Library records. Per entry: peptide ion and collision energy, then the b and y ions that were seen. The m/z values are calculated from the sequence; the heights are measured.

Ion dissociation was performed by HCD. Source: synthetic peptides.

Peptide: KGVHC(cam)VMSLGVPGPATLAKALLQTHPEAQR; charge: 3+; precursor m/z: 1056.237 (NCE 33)
175.119 372 y1
252.132 100 y4++
374.215 96 y3
600.310 999 y5
632.344 110 y11++
737.369 201 y6
838.417 496 y7
966.475 503 y8
1079.559 405 y9
1192.643 325 y10
1263.680 381 y11

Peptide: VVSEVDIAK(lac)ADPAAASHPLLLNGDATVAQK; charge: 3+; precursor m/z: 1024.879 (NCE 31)
147.113 210 y1
199.144 233 b2
275.171 120 y2
286.176 59 b3
346.208 302 y3
415.219 410 b4
445.277 93 y4
452.230 63 y9++
514.287 120 b5
546.325 27 y5
600.311 27 b11++
617.362 122 y6
629.314 543 b6
742.398 201 b7
755.393 24 b15++
782.428 76 y15++
789.410 108 y8
813.435 142 b8
817.947 20 y16++
853.465 9 y17++
867.439 40 b17++
903.453 264 y9
937.510 999 y19++
995.024 213 y20++
1013.551 36 b9
1030.542 359 y21++
1130.600 755 y22++
1166.119 993 y23++
1199.615 16 b11
1222.661 231 y24++
1280.174 252 y25++
1329.708 21 y26++
1339.758 394 y13
1399.732 21 b28++
1476.817 33 y14
1563.849 17 y15
1596.812 63 b16
1874.013 7 y19

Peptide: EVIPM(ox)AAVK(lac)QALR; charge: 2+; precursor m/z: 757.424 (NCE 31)
175.119 351 y1
229.118 477 b2
288.203 69 y2
342.202 38 b3
359.240 70 y3
429.264 17 y7++
487.299 63 y4
514.278 360 b9++
538.300 12 y9++
578.308 93 b10++
586.291 49 b5
586.826 999 y10++
670.368 33 b12++
687.415 223 y5
786.483 71 y6
857.520 111 y7
928.557 251 y8
1075.593 133 y9
1155.608 16 b10
1172.646 407 y10
1285.730 8 y11

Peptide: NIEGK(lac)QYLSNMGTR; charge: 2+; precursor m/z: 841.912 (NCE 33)
175.119 248 y1
228.134 453 b2
276.167 36 y2
333.188 184 y3
357.177 250 b3
414.198 45 b4
464.229 102 y4
578.271 154 y5
614.314 81 b5
635.316 28 y10++
665.304 740 y6
742.373 40 b6
778.388 611 y7
905.436 42 b7
941.451 970 y8
1069.510 928 y9
1269.626 230 y10
1326.647 999 y11
1455.690 742 y12

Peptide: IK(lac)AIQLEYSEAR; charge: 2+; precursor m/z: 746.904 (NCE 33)
175.119 85 y1
246.156 98 y2
314.207 384 b2
375.199 10 y3
385.245 468 b3
462.231 57 y4
498.329 36 b4
625.294 144 y5
626.387 24 b5
690.362 6 y11++
739.471 5 b6
754.337 192 y6
867.421 303 y7
868.514 4 b7
995.479 420 y8
1108.563 378 y9
1179.600 999 y10
1379.717 47 y11